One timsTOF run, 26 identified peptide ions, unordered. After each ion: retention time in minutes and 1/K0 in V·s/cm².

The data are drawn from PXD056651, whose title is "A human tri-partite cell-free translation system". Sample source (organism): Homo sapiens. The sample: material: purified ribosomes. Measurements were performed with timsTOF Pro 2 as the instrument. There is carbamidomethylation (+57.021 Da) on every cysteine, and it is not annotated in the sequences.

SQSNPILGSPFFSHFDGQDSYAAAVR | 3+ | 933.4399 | 94.2 min | 0.999
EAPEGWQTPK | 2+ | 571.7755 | 33.7 min | 0.879
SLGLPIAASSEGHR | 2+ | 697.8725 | 52.8 min | 1.029
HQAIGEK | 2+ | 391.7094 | 8.6 min | 0.729
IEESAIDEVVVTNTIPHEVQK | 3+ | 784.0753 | 75.0 min | 1.030
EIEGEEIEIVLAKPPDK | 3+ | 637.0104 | 75.9 min | 0.914
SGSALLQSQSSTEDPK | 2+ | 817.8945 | 31.6 min | 1.039
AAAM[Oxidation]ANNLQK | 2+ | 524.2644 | 10.6 min | 0.832
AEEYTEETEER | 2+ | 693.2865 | 18.2 min | 0.930
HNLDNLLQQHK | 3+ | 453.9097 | 32.0 min | 0.746
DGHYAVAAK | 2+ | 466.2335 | 12.0 min | 0.828
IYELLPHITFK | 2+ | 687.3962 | 84.7 min | 0.998
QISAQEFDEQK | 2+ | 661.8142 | 35.5 min | 0.950
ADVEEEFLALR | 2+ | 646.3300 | 82.2 min | 0.918
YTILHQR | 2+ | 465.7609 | 20.7 min | 0.825
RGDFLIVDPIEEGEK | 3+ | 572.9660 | 75.4 min | 0.870
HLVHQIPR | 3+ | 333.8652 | 14.4 min | 0.707
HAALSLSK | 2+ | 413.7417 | 17.8 min | 0.796
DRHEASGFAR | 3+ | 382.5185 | 9.7 min | 0.720
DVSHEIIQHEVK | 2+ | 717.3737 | 34.3 min | 1.000
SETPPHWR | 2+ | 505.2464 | 20.6 min | 0.830
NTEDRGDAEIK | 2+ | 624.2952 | 10.1 min | 0.901
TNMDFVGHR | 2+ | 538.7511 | 28.6 min | 0.844
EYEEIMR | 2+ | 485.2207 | 34.0 min | 0.822
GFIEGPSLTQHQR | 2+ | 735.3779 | 45.4 min | 1.034
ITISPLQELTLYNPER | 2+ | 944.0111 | 102.3 min | 1.119